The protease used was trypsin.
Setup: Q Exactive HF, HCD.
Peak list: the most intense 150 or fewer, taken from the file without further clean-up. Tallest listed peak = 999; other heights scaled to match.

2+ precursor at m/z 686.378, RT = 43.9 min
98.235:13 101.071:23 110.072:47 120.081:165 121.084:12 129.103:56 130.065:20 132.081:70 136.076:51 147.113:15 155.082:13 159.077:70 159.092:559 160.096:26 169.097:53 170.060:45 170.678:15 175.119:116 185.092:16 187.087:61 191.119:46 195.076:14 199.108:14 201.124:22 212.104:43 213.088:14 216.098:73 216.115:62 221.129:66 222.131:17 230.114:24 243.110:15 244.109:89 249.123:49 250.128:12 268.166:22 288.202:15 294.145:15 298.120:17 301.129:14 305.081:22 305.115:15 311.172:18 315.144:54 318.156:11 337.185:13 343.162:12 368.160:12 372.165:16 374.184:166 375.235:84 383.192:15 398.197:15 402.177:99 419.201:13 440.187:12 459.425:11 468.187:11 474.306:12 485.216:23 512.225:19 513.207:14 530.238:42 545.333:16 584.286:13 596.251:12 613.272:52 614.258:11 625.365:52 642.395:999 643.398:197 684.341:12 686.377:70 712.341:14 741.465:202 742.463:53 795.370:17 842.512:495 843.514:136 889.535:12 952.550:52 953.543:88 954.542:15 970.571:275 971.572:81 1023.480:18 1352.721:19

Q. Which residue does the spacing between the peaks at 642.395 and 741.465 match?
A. A gap of 99.070 fits valine (V), residue mass 99.068.

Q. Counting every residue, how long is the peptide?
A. The peptide is 13 residues long.

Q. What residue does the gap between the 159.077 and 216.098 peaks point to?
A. The residue mass of glycine (G) is 57.021, which matches the gap of 57.021.

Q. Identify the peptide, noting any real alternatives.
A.
1) TGGWQTVPAVSLR	99%

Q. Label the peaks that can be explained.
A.
101.071,immonium Q
159.077,b2
159.092,immonium W
160.096,immonium W 13C
169.097,int. PA
175.119,y1
201.124,int. TV
212.104,int. QT-H2O
216.098,b3
216.115,int. GW-CO
230.114,int. QT
244.109,int. GW
268.166,int. VPA
288.202,y2
301.129,int. GGW
315.144,int. WQ
372.165,int. GWQ
374.184,a4
375.235,y3
402.177,b4
474.306,y4
512.225,b5-H2O
513.207,b5-NH3
530.238,b5
545.333,y5
613.272,b6-H2O
614.258,b6-NH3
625.365,y6-NH3
642.395,y6
643.398,y6 13C
686.377,precursor(2+)
712.341,b7-H2O
741.465,y7
742.463,y7 13C
842.512,y8
843.514,y8 13C
952.550,y9-H2O
953.543,y9-NH3
954.542,y9-NH3 13C
970.571,y9
971.572,y9 13C